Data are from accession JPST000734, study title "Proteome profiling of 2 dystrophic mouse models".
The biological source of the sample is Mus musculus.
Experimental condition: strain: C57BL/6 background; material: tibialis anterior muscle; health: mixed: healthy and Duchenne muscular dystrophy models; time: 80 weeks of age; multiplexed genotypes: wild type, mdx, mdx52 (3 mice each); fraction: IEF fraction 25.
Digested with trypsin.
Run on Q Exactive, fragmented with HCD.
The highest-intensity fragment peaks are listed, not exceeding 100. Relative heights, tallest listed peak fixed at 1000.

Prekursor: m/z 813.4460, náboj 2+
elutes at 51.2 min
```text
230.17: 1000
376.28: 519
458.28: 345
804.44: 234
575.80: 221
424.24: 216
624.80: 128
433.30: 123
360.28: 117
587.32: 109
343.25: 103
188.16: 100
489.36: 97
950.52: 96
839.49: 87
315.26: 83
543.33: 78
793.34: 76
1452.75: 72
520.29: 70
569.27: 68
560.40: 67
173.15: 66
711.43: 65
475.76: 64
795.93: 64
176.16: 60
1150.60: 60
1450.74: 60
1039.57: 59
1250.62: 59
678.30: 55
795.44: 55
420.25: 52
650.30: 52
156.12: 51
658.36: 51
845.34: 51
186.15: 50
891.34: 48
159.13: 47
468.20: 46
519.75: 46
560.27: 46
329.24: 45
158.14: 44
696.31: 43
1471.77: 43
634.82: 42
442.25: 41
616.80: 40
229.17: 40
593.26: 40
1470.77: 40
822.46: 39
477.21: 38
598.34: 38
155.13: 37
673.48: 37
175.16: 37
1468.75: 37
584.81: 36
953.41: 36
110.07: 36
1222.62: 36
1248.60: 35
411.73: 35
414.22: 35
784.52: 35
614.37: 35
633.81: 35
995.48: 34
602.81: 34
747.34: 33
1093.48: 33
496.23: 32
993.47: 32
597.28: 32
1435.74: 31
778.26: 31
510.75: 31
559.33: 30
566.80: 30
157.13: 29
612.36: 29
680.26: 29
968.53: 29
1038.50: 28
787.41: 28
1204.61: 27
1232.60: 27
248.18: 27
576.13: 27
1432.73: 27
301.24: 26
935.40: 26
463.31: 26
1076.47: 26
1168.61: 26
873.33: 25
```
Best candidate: unassigned